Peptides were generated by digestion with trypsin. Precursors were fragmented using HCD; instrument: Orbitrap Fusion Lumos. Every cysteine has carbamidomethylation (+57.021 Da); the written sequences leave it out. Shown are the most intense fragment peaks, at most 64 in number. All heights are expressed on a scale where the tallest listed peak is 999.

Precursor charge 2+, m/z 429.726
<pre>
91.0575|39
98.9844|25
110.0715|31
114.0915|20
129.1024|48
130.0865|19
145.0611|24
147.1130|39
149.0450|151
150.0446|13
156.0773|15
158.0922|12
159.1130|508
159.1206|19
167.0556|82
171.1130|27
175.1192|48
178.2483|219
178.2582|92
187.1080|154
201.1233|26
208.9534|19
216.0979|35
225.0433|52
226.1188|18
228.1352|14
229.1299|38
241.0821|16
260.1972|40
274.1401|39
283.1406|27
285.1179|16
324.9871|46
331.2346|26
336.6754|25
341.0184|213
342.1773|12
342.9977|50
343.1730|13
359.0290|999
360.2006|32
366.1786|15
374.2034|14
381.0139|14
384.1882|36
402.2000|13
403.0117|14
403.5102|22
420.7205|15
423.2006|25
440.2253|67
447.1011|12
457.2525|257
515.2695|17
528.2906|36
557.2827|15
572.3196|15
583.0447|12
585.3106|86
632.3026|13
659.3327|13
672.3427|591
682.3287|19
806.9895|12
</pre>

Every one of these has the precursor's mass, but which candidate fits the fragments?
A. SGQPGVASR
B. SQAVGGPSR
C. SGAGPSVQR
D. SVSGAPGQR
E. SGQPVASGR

Final answer: D, SVSGAPGQR.

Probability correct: 0.99
Ion assignments:
175.1192: y1
360.2006: y3
457.2525: y4
229.1299: y4²⁺
528.2906: y5
585.3106: y6
672.3427: y7
336.6754: y7²⁺
187.1080: b2
274.1401: b3
402.2000: b5
158.0922: y1-NH3
343.1730: y3-NH3
440.2253: y4-NH3
384.1882: b5-H2O
159.1130: a2
374.2034: a5
420.7205: precursor-H2O²⁺
145.0611: int(SG)
216.0979: int(SGA)
226.1188: int(GAP)
283.1406: int(PGQ)